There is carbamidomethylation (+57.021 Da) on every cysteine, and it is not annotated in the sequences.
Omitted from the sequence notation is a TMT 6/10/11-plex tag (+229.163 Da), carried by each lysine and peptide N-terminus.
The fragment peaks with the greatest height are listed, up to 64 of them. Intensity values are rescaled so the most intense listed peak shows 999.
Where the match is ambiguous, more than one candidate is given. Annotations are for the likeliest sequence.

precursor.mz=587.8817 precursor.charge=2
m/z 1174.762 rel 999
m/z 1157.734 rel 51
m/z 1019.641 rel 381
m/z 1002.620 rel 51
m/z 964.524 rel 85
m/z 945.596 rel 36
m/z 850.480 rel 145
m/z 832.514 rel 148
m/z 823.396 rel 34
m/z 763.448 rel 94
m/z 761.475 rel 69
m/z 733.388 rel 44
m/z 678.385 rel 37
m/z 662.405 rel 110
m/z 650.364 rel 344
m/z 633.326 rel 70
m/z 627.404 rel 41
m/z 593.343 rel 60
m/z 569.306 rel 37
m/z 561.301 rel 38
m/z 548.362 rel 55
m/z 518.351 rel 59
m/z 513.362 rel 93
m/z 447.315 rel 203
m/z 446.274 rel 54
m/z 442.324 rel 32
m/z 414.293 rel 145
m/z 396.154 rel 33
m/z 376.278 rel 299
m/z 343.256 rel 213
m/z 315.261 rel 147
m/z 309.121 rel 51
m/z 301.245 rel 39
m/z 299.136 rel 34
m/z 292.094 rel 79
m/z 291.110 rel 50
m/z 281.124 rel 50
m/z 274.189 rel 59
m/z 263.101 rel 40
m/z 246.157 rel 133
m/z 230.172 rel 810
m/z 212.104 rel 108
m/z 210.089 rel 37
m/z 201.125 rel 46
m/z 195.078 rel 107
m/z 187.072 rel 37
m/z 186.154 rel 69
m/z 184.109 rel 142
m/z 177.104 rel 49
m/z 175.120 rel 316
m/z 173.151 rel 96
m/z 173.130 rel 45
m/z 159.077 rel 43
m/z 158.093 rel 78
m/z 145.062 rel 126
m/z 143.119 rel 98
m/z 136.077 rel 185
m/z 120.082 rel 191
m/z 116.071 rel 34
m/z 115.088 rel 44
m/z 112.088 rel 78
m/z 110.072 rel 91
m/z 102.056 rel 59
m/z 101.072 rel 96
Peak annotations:
376.278: y1
447.315: y2
548.362: y3
662.405: y4
761.475: y5
832.514: y6
343.256: b1
414.293: b2
513.362: b3
627.404: b4
315.261: a1
1174.762: prec
230.172: intact tag
Match: IAVNTAK [firm]
Precursor error: +0.1 ppm
Share of listed intensity explained: 43%
Cleavages seen: 6 of 6
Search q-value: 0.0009
From protein: RNA polymerase sigma factor (rpoE1, Q0K8M5)
Location: 78-84
Organism: Cupriavidus necator
Measured neutral mass: 1173.749 Da

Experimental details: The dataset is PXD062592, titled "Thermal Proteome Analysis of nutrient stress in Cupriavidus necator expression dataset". The sample was taken from Cupriavidus necator H16. The sample: strain: H16; material: cells. The protein sample was treated with trypsin for digestion. The spectra were recorded on Q Exactive. The software merged each recognised isotope cluster into one peak at charge 1.